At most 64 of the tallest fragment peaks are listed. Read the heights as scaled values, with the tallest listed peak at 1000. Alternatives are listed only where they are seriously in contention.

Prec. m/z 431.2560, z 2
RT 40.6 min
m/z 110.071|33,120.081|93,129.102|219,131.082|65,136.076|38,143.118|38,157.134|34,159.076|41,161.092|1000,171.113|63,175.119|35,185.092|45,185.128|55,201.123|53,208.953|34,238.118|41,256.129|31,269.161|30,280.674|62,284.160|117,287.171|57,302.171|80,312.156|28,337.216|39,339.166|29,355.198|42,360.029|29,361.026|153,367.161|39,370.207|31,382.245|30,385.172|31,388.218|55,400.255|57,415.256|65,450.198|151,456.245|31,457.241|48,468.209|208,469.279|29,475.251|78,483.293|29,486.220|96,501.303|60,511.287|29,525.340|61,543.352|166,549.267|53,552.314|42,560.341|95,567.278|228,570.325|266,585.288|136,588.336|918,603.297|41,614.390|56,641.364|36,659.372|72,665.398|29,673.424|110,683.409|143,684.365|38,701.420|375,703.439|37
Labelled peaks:
mz,ion
131.082,a2+
157.134,internal-IA-CO
159.076,b2+
161.092,y2+
185.128,internal-IA
201.123,internal-SL
269.161,b3-H2O+
284.160,internal-TSL-H2O
287.171,b3+
302.171,internal-TSL
370.207,b4-H2O+
388.218,b4+
415.256,internal-TSLI
457.241,b5-H2O+
475.251,b5+
560.341,a6+
570.325,b6-H2O+
588.336,b6+
673.424,a7+
683.409,b7-H2O+
701.420,b7+
703.439,y7+
Sequence: SAKTSLIAA, 99%
Calculated mass: 860.4967 Da; Precursor mass error: +0.8 ppm; Share of listed intensity explained: 57%; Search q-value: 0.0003; Measured neutral mass: 860.497 Da

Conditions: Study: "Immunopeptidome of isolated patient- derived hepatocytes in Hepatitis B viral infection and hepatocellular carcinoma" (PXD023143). Material from Homo sapiens was analysed. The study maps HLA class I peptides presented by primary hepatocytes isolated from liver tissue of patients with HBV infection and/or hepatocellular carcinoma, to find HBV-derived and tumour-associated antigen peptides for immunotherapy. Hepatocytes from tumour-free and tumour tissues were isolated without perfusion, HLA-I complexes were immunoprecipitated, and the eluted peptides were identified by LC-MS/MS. Conditions of this sample: extract: HLA-I bound peptides (immunoprecipitation). The spectra come from peptides that were not subjected to protease digestion. MS2 spectra: HCD, acquired on Orbitrap Fusion Lumos.